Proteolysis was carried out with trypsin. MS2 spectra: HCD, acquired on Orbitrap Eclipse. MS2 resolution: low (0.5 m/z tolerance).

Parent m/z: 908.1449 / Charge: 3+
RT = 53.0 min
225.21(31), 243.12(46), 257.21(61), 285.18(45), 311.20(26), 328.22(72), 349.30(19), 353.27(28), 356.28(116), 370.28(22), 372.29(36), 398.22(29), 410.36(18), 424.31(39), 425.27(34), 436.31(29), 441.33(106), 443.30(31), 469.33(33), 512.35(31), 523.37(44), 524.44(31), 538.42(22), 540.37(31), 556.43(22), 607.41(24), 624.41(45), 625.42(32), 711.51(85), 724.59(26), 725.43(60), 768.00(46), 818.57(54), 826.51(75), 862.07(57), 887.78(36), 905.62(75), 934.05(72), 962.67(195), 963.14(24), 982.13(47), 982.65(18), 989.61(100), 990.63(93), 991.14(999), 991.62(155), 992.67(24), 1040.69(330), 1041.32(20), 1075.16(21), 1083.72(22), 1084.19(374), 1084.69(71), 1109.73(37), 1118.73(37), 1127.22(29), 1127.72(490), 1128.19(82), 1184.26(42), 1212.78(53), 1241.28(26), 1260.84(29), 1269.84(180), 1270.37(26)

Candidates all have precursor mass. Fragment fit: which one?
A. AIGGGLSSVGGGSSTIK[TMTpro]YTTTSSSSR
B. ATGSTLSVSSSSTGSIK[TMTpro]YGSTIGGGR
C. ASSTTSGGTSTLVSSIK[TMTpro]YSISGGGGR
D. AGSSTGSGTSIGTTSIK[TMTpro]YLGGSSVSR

The answer is AIGGGLSSVGGGSSTIK[TMTpro]YTTTSSSSR, option A. Series b and y, matched ions: 25 for A, 0 for B, 0 for C and 1 for D.

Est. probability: 99%
Peak annotations:
991.14,y17^2+
1127.72,y20^2+
1084.19,y19^2+
1040.69,y18^2+
962.67,y16^2+
1269.84,y24^2+
356.28,b5
441.33,a6
989.61,y9
711.51,y10^2+
826.51,y8
905.62,y14^2+
934.05,y15^2+
725.43,y7
862.07,y13^2+
1212.78,y22^2+
624.41,y6
523.37,y5
1184.26,y21^2+
469.33,b6
436.31,y4
1241.28,y23^2+
607.41,y6-NH3
538.42,b7-H2O
556.43,b7
349.30,y3